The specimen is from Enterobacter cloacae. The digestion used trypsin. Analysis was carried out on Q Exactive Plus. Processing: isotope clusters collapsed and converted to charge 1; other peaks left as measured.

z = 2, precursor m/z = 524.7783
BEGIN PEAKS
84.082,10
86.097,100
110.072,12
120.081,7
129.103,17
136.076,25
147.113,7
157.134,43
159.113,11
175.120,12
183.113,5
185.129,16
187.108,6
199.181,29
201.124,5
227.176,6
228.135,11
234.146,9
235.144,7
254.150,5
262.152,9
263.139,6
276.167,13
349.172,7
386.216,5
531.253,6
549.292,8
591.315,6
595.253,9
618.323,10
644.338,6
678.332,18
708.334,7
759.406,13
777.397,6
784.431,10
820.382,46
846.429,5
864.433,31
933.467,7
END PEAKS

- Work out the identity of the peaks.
  147.113 [y1] | 234.146 [y2] | 349.172 [y3] | 549.292 [y5] | 678.332 [y6] | 777.397 [y7] | 864.433 [y8] | 185.129 [b2] | 129.103 [y1-H2O] | 846.429 [y8-H2O] | 254.150 [b3-H2O] | 157.134 [a2] | 159.113 [internal SV-CO] | 183.113 [internal LS-H2O] | 187.108 [internal SV] | 201.124 [internal LS] | 84.082 [imm(K-NH3)] | 86.097 [imm(L/I)]

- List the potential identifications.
  - ALSVETVDSK | near certain, 99%

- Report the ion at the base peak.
  m/z 86.097, ion imm(L/I), the immonium ion of leucine or isoleucine.

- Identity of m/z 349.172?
  The ion y3 gives the peak at m/z 349.172; it corresponds to the last 3 residues (DSK), charge 1+.